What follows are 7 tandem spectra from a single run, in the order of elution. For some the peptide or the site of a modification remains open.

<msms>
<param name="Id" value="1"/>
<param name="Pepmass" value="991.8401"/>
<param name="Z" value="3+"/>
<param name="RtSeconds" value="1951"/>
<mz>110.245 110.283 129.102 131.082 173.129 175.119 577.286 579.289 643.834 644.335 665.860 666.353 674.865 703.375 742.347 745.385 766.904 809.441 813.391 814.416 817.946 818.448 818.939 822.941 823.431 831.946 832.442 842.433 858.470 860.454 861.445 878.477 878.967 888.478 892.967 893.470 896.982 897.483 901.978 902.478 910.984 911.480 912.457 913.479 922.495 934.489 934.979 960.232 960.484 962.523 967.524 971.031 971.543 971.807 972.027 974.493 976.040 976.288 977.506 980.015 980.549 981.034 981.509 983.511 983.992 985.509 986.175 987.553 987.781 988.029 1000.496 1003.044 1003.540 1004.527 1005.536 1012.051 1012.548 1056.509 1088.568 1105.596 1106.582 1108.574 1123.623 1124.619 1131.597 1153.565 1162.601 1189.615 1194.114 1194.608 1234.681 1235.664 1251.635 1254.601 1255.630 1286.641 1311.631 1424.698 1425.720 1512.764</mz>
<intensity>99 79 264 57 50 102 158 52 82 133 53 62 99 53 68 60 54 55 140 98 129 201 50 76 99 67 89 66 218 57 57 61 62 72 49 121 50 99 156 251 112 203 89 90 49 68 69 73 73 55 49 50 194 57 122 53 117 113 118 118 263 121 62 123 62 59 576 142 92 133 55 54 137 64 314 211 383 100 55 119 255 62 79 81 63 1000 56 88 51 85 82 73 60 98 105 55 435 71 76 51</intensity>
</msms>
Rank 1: SASELRTLFTKNGGSIGTPGSVAYQFER, 0.99
Ion assignments: 1153.565 -> y10; 986.175 -> p-NH3+++; 1311.631 -> y12; 1005.536 -> b9; 1106.582 -> b10; 902.478 -> b18-H2O++ isotope; 858.470 -> b8; 911.480 -> b18++ isotope; 577.286 -> y10++; 901.978 -> b18-H2O++; 813.391 -> y6; 644.335 -> b6; 910.984 -> b18++; 175.119 -> y1; 1056.509 -> y9; 823.431 -> b16-NH3++; 674.865 -> b12++; 1254.601 -> y11; 832.442 -> b16++ isotope; 912.457 -> y7; 1189.615 -> b24-NH3++; 1234.681 -> b11; 822.941 -> b16-H2O++; 742.347 -> y5; 831.946 -> b16++; 666.353 -> b12-NH3++; 745.385 -> b7; 131.082 -> a2; 860.454 -> b17++; 1088.568 -> b10-H2O; 665.860 -> b12-H2O++; 703.375 -> b13++; 579.289 -> y4

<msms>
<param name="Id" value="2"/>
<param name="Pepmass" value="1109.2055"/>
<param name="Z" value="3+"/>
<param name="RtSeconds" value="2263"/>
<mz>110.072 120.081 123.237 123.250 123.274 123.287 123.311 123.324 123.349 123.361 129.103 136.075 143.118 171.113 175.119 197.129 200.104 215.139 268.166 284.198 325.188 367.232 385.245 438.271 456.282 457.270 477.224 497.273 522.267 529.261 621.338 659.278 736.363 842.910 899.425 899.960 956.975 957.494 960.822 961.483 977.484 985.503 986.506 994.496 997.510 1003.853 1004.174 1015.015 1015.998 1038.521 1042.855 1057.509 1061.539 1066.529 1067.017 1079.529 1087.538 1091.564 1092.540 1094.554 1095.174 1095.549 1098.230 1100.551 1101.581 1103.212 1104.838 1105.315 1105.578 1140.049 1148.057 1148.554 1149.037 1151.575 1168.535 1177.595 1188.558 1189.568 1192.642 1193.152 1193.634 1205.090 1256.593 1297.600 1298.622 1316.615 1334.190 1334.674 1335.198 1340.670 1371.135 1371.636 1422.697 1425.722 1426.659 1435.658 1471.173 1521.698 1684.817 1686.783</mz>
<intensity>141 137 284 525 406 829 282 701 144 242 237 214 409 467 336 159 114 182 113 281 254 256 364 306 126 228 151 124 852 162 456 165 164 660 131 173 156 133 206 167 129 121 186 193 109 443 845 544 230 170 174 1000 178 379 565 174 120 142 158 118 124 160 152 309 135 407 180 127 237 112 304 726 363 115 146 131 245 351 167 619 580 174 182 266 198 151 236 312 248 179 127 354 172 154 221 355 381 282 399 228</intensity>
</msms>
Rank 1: SGGDEGRPVALEEPGQNPVSAAFRQVAEQCAR, 0.60; other, 0.40
Ion assignments: 1015.015 -> y19++; 1103.212 -> p-H2O+++; 1189.568 -> y10-H2O; 175.119 -> y1; 1297.600 -> b13; 1334.190 -> y25++; 1079.529 -> y20++; 659.278 -> b7; 477.224 -> y4; 1316.615 -> b26-NH3++; 120.081 -> immonium F

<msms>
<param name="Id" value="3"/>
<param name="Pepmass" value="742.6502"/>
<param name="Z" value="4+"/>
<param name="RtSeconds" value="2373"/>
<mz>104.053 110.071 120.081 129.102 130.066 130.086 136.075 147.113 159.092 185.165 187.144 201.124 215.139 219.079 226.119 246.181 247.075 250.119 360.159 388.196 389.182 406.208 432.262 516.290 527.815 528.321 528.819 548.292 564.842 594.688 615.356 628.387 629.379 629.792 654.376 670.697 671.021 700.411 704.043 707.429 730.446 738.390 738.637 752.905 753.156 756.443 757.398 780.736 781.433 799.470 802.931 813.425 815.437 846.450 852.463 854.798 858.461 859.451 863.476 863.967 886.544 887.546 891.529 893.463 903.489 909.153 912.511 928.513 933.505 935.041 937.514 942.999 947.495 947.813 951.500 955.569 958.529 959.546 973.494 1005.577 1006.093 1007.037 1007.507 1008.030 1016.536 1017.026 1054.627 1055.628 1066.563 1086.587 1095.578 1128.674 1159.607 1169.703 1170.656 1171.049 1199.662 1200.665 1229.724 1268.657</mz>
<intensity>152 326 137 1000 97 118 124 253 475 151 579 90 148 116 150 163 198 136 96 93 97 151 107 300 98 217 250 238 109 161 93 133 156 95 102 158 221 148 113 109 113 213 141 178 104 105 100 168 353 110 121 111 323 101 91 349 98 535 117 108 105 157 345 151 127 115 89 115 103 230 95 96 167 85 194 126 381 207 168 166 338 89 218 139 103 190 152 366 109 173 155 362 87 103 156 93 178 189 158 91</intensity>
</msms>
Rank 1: KNYPFLEDHNIKFLIHVCGAPVWVK, 0.99
Ion assignments: 129.102 -> y1-H2O; 859.451 -> y8; 159.092 -> immonium W; 958.529 -> y9; 854.798 -> y22+++; 110.071 -> immonium H; 147.113 -> y1; 548.292 -> y10++; 738.390 -> p-NH3++++; 780.736 -> b20+++; 246.181 -> y2; 670.697 -> b16+++; 1095.578 -> y10; 406.208 -> b3; 226.119 -> b2-NH3; 738.637 -> p-NH3++++ isotope; 120.081 -> immonium F; 628.387 -> y5; 136.075 -> immonium Y; 130.086 -> y1-NH3; 909.153 -> y23+++; 432.262 -> y3; 756.443 -> y7; 654.376 -> y17+++; 389.182 -> b3-NH3; 629.792 -> b10++; 388.196 -> b3-H2O; 1268.657 -> b22++; 912.511 -> y16++
Likely also present: SVTRTEALDLIKDGTVSGGMIPKIHSAIDALNAGVR (5+, m/z 742.01): 516.290 -> y5; 700.411 -> y7; 815.437 -> y8; 973.494 -> b9; 1086.587 -> b10; 1199.662 -> b11

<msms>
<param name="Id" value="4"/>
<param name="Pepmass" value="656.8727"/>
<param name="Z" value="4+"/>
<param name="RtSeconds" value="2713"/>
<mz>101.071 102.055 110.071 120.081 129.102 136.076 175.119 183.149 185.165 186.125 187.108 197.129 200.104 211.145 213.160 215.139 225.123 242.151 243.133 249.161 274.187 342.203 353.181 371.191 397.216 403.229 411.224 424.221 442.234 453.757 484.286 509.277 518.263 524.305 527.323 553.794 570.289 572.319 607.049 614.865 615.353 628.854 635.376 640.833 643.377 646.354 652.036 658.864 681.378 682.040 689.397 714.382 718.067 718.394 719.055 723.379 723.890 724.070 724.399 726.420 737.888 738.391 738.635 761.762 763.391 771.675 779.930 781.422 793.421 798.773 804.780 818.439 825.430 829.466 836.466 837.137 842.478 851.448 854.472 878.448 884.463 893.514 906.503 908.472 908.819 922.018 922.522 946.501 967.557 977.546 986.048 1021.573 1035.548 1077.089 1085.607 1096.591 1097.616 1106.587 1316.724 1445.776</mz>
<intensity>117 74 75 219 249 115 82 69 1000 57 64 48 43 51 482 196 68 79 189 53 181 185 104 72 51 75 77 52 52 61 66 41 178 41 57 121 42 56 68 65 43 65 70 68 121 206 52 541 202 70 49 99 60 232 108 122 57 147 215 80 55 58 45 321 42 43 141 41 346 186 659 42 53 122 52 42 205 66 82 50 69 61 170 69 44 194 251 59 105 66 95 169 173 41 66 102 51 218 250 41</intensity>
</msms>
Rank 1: VLELQAQGKVLEPLAELFKDEVR, 0.99
Ion assignments: 185.165 -> a2; 804.780 -> y21+++; 658.864 -> y11++; 213.160 -> b2; 793.421 -> y6; 761.762 -> y20+++; 922.522 -> y16++ isotope; 1316.724 -> y11; 120.081 -> immonium F; 1106.587 -> y9; 724.399 -> y19+++ isotope; 646.354 -> y5; 842.478 -> y22+++; 681.378 -> y18+++; 215.139 -> int. LE-CO; 922.018 -> y16++; 243.133 -> int. LE; 342.203 -> b3; 274.187 -> y2; 518.263 -> y4; 1035.548 -> y8; 906.503 -> y7; 1021.573 -> y18++; 724.070 -> y19+++; 779.930 -> y13++; 723.379 -> y12++; 829.466 -> y14++; 553.794 -> y9++; 101.071 -> immonium Q; 967.557 -> b9; 353.181 -> int. ELQ-H2O; 714.382 -> y12-H2O++; 986.048 -> y17++; 175.119 -> y1; 242.151 -> int. LQ; 411.224 -> int. EPLA; 403.229 -> y3; 102.055 -> immonium E; 371.191 -> int. ELQ; 183.149 -> int. PL-CO; 225.123 -> int. LE-H2O; 977.546 -> y17-NH3++; 1085.607 -> y19++; 484.286 -> b9++; 453.757 -> y7++; 893.514 -> y15++; 186.125 -> int. GK; 442.234 -> int. ELQA; 397.216 -> y6++; 211.145 -> int. PL; 200.104 -> int. QA; 509.277 -> y8-H2O++; 1077.089 -> y19-NH3++; 1445.776 -> y12

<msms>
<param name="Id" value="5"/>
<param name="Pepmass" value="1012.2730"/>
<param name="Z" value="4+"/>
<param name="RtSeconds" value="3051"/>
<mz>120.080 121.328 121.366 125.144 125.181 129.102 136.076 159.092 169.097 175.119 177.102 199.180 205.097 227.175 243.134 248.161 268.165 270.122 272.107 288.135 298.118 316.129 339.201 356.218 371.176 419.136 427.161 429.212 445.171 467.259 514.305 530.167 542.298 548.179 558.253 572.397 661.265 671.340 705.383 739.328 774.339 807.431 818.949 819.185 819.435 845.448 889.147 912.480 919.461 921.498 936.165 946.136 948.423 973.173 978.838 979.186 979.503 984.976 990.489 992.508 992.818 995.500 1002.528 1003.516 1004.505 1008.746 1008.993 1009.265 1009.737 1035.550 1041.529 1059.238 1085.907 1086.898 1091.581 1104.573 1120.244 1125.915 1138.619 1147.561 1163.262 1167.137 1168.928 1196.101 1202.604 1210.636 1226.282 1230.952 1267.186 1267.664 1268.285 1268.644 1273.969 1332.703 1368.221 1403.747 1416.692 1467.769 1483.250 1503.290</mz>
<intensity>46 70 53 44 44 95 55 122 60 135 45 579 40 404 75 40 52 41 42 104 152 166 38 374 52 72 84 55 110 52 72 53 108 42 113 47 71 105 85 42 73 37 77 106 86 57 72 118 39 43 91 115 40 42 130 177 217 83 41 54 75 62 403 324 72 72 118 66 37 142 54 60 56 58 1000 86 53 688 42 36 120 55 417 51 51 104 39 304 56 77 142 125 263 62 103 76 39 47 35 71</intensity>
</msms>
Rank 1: IIEWECPAVAQAAMISGVAQSPIRDMEAYTLELRKR, 0.99
Ion assignments: 1091.581 -> y30+++; 1125.915 -> y31+++; 199.180 -> a2; 1168.928 -> y32+++; 227.175 -> b2; 1002.528 -> y27+++; 356.218 -> b3; 1230.952 -> y33+++; 1273.969 -> y34+++; 316.129 -> int. EW; 298.118 -> int. EW-H2O; 1035.550 -> y28+++; 175.119 -> y1; 978.838 -> y26+++; 159.092 -> immonium W; 912.480 -> y24+++; 558.253 -> int. IEWE; 445.171 -> int. EWE; 542.298 -> b4; 671.340 -> b5; 288.135 -> int. EW-CO; 1210.636 -> y21++; 1368.221 -> y24++; 936.165 -> y25+++; 705.383 -> y11++; 427.161 -> int. EWE-H2O; 1403.747 -> y25++; 243.134 -> int. IE; 774.339 -> b6; 514.305 -> a4; 419.136 -> int. WEC; 1503.290 -> y27++; 1332.703 -> y23++; 169.097 -> int. PA; 1059.238 -> y29+++; 1267.186 -> y22++; 136.076 -> immonium Y; 429.212 -> int. IEW; 1167.137 -> y20++; 268.165 -> int. PAV; 467.259 -> int. PAVAQ; 371.176 -> int. CPAV; 1467.769 -> y26++; 572.397 -> y4; 272.107 -> int. CPA; 548.179 -> int. EWEC; 1138.619 -> y19++; 339.201 -> int. PAVA; 807.431 -> y21+++

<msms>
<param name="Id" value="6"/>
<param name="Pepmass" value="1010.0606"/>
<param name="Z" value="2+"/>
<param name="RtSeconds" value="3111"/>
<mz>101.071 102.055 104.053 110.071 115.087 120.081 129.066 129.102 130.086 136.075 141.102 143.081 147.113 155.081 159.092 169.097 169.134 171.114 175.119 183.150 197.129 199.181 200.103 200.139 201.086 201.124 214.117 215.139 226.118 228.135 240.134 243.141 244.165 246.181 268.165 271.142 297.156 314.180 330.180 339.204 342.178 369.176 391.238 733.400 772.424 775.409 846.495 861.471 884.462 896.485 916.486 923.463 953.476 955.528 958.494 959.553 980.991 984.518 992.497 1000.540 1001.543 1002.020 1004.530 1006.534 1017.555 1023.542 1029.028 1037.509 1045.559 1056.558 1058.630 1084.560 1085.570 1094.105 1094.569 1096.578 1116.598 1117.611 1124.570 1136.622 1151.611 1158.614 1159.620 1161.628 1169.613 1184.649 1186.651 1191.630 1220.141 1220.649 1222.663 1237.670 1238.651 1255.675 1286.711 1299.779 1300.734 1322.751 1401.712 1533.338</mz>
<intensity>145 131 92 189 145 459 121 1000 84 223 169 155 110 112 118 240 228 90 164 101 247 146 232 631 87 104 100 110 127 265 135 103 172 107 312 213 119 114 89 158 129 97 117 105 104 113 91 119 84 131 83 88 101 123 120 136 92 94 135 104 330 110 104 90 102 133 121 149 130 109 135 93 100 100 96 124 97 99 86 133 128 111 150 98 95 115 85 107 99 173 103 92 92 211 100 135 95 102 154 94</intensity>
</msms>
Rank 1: FSLEGGEGAIVLLDAMIKR, 0.90
Ion assignments: 120.081 -> immonium F; 1001.543 -> p-NH3++; 175.119 -> y1; 1401.712 -> b14; 959.553 -> y8; 1058.630 -> y9; 1299.779 -> y12; 102.055 -> immonium E; 733.400 -> y6; 1286.711 -> b13; 104.053 -> immonium M; 846.495 -> y7; 330.180 -> b3-H2O

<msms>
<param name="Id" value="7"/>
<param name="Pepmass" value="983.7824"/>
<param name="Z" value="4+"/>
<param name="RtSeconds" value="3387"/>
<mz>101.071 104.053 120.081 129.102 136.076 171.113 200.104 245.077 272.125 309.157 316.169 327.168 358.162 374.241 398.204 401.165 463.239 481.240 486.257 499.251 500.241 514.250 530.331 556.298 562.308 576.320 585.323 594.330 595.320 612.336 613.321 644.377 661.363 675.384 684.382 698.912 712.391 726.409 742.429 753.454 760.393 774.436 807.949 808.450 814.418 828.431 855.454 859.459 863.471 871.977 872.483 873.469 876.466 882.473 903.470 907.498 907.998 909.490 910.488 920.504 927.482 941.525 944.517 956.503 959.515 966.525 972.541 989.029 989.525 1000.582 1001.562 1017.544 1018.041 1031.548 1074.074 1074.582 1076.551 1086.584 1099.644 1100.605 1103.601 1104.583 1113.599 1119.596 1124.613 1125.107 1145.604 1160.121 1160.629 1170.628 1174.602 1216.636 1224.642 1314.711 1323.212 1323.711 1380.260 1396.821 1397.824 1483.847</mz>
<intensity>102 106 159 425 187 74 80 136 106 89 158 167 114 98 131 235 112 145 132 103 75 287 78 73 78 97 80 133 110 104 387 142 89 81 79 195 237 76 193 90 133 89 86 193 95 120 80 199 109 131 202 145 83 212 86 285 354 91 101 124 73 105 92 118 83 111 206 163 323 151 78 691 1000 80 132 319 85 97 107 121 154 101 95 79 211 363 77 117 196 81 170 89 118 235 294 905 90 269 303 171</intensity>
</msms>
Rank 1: GVDEIVVFLMALPTQATLGYAQMSPSIVEKVNGVQVK, 0.98
Ion assignments: 1018.041 -> y19++ isotope; 1323.711 -> y25++ isotope; 1017.544 -> y19++; 129.102 -> a2; 613.321 -> b6; 1125.107 -> y21++ isotope; 907.998 -> y17++ isotope; 989.525 -> y18++ isotope; 1074.582 -> y20++ isotope; 1397.824 -> y13 isotope; 1323.212 -> y25++; 514.250 -> b5; 907.498 -> y17++; 1396.821 -> y13; 712.391 -> b7; 401.165 -> b4; 882.473 -> y25+++; 1124.613 -> y21++; 972.541 -> b9; 872.483 -> y16++ isotope; 859.459 -> b8; 1160.629 -> y22++ isotope; 698.912 -> y13++; 742.429 -> y14++; 136.076 -> immonium Y; 1483.847 -> y14; 327.168 -> int. PTQ; 989.029 -> y18++; 120.081 -> immonium F; 316.169 -> int. LMA; 1000.582 -> y9; 644.377 -> y6; 245.077 -> int. DE; 1074.074 -> y20++; 486.257 -> a5; 398.204 -> int. PTQA; 871.977 -> y16++; 1160.121 -> y22++; 358.162 -> int. DEI; 463.239 -> int. FLMA; 863.471 -> y16-NH3++; 1099.644 -> y10; 104.053 -> immonium M; 272.125 -> b3; 612.336 -> int. PTQATL; 499.251 -> int. PTQAT; 101.071 -> immonium Q; 374.241 -> y3; 309.157 -> int. PTQ-H2O; 807.949 -> y15++; 200.104 -> int. QA; 585.323 -> a6; 530.331 -> y5; 726.409 -> y7-NH3; 171.113 -> int. LG

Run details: Biological source: Akkermansia muciniphila ATCC BAA-835. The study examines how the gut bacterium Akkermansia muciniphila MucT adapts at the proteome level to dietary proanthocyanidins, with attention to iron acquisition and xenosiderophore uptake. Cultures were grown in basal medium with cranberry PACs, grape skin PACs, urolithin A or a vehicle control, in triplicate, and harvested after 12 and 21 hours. Sample conditions: strain: MucT (ATCC BAA-835); material: cells; medium: basal medium; treatment: vehicle control; time: 21 h. The protease used was trypsin. Fragment spectra were generated by HCD and measured on Orbitrap Exploris 480.